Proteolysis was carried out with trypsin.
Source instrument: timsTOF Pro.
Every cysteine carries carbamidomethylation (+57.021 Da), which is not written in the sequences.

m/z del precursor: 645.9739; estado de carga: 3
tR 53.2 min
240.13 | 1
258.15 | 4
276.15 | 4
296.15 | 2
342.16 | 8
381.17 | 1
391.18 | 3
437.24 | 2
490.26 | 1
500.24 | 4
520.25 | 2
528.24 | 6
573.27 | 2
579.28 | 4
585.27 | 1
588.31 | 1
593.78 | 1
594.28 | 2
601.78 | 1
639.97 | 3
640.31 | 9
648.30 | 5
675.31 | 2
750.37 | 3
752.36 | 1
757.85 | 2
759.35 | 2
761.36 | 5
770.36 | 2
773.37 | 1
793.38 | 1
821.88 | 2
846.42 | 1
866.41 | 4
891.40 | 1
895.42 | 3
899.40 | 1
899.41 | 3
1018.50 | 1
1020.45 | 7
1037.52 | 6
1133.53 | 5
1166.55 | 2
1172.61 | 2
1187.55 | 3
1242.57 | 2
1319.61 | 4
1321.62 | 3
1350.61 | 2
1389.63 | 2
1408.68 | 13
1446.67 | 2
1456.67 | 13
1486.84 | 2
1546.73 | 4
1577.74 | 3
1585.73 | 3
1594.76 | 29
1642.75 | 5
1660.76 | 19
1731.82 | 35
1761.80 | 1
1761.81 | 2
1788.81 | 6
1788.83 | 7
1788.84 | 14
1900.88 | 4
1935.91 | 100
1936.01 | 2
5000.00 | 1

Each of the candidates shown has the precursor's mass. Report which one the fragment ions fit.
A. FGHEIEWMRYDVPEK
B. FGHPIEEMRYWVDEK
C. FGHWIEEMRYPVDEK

The peptide is FGHWIEEMRYPVDEK (C).

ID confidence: very high
Fragment matches: 258.15 (y2-H2O), 276.15 (y2), 342.16 (b3), 381.17 (internal GHW), 391.18 (y3), 490.26 (y4), 500.24 (a4), 528.24 (b4), 585.27 (b9-NH3(2+)), 593.78 (b9(2+)), 639.97 (prec-H2O(3+)), 648.30 (y10(2+)), 675.31 (b10(2+)), 750.37 (y6), 752.36 (b6-H2O), 770.36 (b6), 773.37 (b12(2+)), 821.88 (b13-H2O(2+)), 866.41 (y13(2+)), 899.40 (b7), 1037.52 (y8), 1166.55 (y9), 1408.68 (y11), 1446.67 (b11), 1577.74 (y12-NH3), 1594.76 (y12), 1642.75 (b13-H2O), 1660.76 (b13), 1731.82 (y13), 1788.84 (y14), 1935.91 (prec)